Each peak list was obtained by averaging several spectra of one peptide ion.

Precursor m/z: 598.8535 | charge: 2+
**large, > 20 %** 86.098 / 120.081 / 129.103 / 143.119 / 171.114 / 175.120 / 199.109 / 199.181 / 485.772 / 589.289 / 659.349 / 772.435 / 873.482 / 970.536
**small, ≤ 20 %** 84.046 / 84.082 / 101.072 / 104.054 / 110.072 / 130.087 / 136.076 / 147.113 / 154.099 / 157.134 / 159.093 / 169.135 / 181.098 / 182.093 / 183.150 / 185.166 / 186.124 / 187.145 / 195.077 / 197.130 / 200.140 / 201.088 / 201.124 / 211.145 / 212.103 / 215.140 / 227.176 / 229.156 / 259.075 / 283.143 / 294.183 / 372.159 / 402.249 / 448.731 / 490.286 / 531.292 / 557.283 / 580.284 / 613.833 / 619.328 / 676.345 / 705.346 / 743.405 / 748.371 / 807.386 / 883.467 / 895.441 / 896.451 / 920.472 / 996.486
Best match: LIPTLQENLR (99%)
Explained intensity: 60%; Bonds covered: 7 of 9; Order not shown by the fragments: N8-L9
Identified fragments:
immonium E-H2O 84.046
immonium L/I 86.098
immonium Q 101.072
internal PT-CO 171.114
y1+ 175.120
internal PT-H2O 181.098
internal IP-CO 183.150
internal TL-CO 187.145
internal TL-H2O 197.130
internal PT 199.109
a2+ 199.181
internal IP 211.145
internal TL 215.140
b2+ 227.176
internal QEN 372.159
y3+ 402.249
y8++ 485.772
y4+ 531.292
y5+ 659.349
y6+ 772.435
y7+ 873.482
y8+ 970.536

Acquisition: The origin of the sample is Escherichia coli. Fragmentation: HCD.